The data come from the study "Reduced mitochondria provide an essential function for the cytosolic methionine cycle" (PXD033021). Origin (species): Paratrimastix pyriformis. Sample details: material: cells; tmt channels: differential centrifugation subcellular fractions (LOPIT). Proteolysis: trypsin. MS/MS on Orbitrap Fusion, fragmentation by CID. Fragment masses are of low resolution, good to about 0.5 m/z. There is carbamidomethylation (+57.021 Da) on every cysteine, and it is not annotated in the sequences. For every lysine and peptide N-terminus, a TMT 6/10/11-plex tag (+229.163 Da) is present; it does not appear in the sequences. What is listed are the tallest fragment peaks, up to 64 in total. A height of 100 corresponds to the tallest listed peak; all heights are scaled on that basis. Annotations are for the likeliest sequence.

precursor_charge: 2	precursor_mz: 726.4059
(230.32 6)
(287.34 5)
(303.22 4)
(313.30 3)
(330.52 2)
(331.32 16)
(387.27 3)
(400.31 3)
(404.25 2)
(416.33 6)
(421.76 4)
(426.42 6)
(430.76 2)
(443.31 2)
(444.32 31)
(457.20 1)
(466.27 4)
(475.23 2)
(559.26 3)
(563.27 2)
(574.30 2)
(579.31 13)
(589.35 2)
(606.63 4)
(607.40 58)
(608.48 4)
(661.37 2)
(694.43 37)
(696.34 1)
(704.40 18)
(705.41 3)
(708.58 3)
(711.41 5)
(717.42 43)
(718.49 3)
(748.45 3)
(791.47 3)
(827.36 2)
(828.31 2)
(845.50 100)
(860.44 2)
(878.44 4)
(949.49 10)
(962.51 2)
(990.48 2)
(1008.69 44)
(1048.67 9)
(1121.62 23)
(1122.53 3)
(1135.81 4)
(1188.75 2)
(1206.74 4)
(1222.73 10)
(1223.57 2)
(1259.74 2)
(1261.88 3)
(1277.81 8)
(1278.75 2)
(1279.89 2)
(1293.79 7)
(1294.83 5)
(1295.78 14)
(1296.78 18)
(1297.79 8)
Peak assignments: 404.25 (y4), 574.30 (y6 +AV), 748.45 (y8 +SS), 845.50 (y9 +P), 1008.69 (y10 +Y), 1121.62 (y11 +L), 331.32 (b1 +T), 444.32 (b2 +L), 607.40 (b3 +Y), 704.40 (b4 +P), 791.47 (b5 +S), 878.44 (b6 +S), 949.49 (b7 +A), 1048.67 (b8 +V), 1135.81 (b9 +S), 1206.74 (b10 +A), 1277.81 (b11 +A), 387.27 (y4-NH3), 827.36 (y9-H2O), 426.42 (b2-H2O), 589.35 (b3-H2O), 860.44 (b6-H2O), 1188.75 (b10-H2O), 1259.74 (b11-H2O), 303.22 (a1), 416.33 (a2), 579.31 (a3), 717.42 (prec-H2O 2+), 608.48 (b3 isotope), 705.41 (b4 isotope), 1122.53 (y11 isotope), 1278.75 (b11 isotope)
Possible identities:
1) TLYPSSAVSAAR: near certain
PTMs: only the fixed ones
Molecular formula: C61[13C]4H107N16[15N]O20
Calculated mass: 1450.7983 Da
Error: -0.7 ppm
Share of listed intensity explained: 72%
Bond coverage: 11 of 11
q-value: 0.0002
Residues the ladder does not order: none